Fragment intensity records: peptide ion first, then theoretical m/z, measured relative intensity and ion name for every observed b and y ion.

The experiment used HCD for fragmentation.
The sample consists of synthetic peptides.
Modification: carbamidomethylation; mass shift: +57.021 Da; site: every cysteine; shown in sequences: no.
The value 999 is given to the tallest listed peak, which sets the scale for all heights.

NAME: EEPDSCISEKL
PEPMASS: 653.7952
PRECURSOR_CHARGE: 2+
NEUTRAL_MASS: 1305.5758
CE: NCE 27
mz | abundance | annotation
524.753 | 999 | y9++
1048.498 | 340 | y9
259.092 | 100 | b2
476.271 | 90 | y4
836.418 | 60 | y7
260.197 | 50 | y2
951.445 | 50 | y8
589.356 | 30 | y5
749.386 | 30 | y6
132.102 | 10 | y1
389.239 | 10 | y3

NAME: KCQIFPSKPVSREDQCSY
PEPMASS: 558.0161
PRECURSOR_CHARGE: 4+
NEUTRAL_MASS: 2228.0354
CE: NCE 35
mz | abundance | annotation
558.287 | 999 | b14+++
182.081 | 956 | y1
530.276 | 387 | b4
269.113 | 279 | y2
677.344 | 268 | b5
600.974 | 129 | b15+++
417.191 | 97 | b3
861.429 | 86 | b7
289.133 | 64 | b2
776.857 | 43 | y13++
836.927 | 43 | b14++
989.524 | 43 | b8
654.317 | 32 | b16+++
1240.526 | 32 | y10
339.176 | 21 | b5++
429.144 | 21 | y3
647.644 | 21 | y16+++
774.397 | 21 | b6
900.957 | 21 | b15++
495.266 | 11 | b8++
543.792 | 11 | b9++

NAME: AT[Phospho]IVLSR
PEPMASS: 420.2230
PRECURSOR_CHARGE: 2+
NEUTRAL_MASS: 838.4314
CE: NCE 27
mz | abundance | annotation
474.303 | 999 | y4
375.235 | 609 | y3
587.388 | 310 | y5
262.151 | 140 | y2
175.119 | 50 | y1
253.058 | 50 | b2
237.655 | 30 | y4++
294.197 | 20 | y5++

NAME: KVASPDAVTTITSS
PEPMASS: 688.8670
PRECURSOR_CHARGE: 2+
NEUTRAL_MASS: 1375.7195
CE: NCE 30
mz | abundance | annotation
970.520 | 999 | b10
1083.604 | 943 | b11
768.425 | 887 | b8
193.082 | 853 | y2
592.830 | 640 | b12++
294.130 | 629 | y3
869.473 | 539 | b9
669.357 | 494 | b7
386.240 | 370 | b4
1184.652 | 337 | b12
384.716 | 213 | b8++
435.240 | 168 | b9++
299.208 | 157 | b3
598.320 | 123 | b6
485.764 | 112 | b10++
106.050 | 90 | y1
335.182 | 79 | b7++
609.309 | 79 | y6
228.171 | 67 | b2
407.214 | 67 | y4
542.306 | 56 | b11++
508.261 | 45 | y5
483.293 | 34 | b5
991.494 | 34 | y10
708.377 | 22 | y7

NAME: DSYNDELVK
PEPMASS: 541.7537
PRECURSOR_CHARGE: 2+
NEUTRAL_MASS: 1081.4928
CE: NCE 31
mz | abundance | annotation
717.378 | 999 | y6
880.441 | 609 | y7
147.113 | 320 | y1
603.335 | 310 | y5
203.066 | 240 | b2
246.181 | 220 | y2
488.308 | 150 | y4
359.265 | 130 | y3
440.724 | 80 | y7++
967.473 | 30 | y8
366.130 | 20 | b3
595.199 | 10 | b5

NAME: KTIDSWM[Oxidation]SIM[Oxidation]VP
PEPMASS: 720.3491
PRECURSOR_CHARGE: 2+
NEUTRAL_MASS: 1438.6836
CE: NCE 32
mz | abundance | annotation
116.071 | 999 | y1
215.139 | 310 | y2
1078.524 | 210 | b9
965.440 | 150 | b8
1225.559 | 150 | b10
878.408 | 130 | b7
439.707 | 120 | b7++
613.283 | 120 | b10++
483.223 | 90 | b8++
458.261 | 80 | b4
1324.628 | 80 | b11
731.372 | 70 | b6
343.234 | 50 | b3
362.174 | 50 | y3
539.766 | 40 | b9++
230.150 | 30 | b2

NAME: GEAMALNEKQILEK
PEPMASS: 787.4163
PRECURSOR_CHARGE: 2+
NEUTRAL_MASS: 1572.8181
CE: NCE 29
mz | abundance | annotation
1072.509 | 999 | b10
1185.593 | 939 | b11
147.113 | 919 | y1
389.239 | 769 | y3
276.155 | 609 | y2
1298.677 | 490 | b12
258.108 | 450 | b3
536.758 | 450 | b10++
1427.720 | 390 | b13
944.451 | 360 | b9
502.324 | 330 | y4
472.729 | 270 | b9++
593.300 | 270 | b11++
630.382 | 220 | y5
649.842 | 110 | b12++
187.071 | 100 | b2
694.384 | 100 | y12++